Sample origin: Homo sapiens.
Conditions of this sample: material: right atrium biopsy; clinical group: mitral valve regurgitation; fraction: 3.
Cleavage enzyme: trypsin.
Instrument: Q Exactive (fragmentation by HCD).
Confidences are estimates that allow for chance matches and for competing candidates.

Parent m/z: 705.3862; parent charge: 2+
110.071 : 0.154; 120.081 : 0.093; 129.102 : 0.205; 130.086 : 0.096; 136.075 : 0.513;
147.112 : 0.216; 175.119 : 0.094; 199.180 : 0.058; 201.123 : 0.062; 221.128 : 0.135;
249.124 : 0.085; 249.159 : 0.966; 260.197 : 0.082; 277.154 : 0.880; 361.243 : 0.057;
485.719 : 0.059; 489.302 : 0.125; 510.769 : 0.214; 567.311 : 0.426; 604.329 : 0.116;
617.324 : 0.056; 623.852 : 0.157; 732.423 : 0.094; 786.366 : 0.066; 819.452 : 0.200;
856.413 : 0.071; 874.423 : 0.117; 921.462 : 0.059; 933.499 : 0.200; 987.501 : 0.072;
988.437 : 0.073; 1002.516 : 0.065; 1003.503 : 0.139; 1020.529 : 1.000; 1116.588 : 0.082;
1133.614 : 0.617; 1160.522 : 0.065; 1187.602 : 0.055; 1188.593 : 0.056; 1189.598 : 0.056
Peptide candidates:
  YLISNSKDQTIK: 99%
Mods: none
Monoisotopic mass: 1408.7562 Da
Error: +1.2 ppm
Explained intensity: 83%
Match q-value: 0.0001
From protein: DDB1- and CUL4-associated factor 11 (DCAF11, Q8TEB1)
Organism: Homo sapiens
Fragment assignments: [(1020.529, "y9"), (249.159, "a2"), (277.154, "b2"), (1133.614, "y10"), (136.075, "immonium Y"), (567.311, "y10^2+"), (147.112, "y1"), (510.769, "y9^2+"), (129.102, "y1-H2O"), (819.452, "y7"), (933.499, "y8"), (623.852, "y11^2+"), (1003.503, "y9-NH3"), (489.302, "y4"), (604.329, "y5"), (130.086, "y1-NH3"), (732.423, "y6"), (1116.588, "y10-NH3"), (260.197, "y2"), (1002.516, "y9-H2O"), (201.123, "internal-IS"), (921.462, "b8"), (361.243, "y3")]